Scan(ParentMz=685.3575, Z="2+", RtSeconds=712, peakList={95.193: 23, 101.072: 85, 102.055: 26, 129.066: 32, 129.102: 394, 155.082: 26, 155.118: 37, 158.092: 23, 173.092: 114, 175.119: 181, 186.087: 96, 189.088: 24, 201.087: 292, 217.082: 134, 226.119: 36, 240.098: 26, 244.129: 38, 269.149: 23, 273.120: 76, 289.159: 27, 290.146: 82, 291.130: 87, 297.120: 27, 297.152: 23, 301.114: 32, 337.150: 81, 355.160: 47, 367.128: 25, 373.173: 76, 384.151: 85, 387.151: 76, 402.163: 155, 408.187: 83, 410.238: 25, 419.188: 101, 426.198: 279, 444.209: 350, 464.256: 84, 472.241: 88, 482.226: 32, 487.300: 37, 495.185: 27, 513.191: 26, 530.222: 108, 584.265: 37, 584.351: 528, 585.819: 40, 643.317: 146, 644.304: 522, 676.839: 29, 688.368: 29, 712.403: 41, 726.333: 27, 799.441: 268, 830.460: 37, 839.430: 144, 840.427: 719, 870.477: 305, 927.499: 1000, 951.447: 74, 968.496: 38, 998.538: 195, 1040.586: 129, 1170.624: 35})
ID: AEEGLASQPPSKR 99%
Modifications: none
Molecular formula: C57H96N18O21
Matched intensity: 27%
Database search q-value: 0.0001
Protein match: Long-chain-fatty-acid--CoA ligase (MXAN_3518, Q1D6L1)
Protein's organism: Myxococcus xanthus
Measured neutral mass: 1368.700 Da
Residues whose order the peaks leave open: A1-E2, P10-K12
Peak annotations:
| m/z | ion |
|---|---|
| 584.351 | y5 |
| 870.477 | y8 |
| 201.087 | b2 |
| 799.441 | y7 |
| 175.119 | y1 |
| 1040.586 | y10 |
| 173.092 | a2 |
| 101.072 | Q immonium |
| 387.151 | b4 |
| 712.403 | y6 |
| 487.300 | y4 |
| 482.226 | b5-H2O |
| 676.839 | parent-NH3++ |
| 102.055 | E immonium |
| 410.238 | int(PPSK) |
| 158.092 | y1-NH3 |
Likely co-fragmented peptide: TDGQQPVPQENR/2 at m/z 684.83, with b2 217.082, b4 402.163, b5 530.222, y5 643.317, b9 951.447

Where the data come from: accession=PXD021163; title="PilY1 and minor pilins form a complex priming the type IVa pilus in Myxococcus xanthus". Sample species: Myxococcus xanthus DK 1622. The sample: strain: DK1622 derivative. Proteins were proteolysed with trypsin. The experiment used Q Exactive as its mass spectrometer.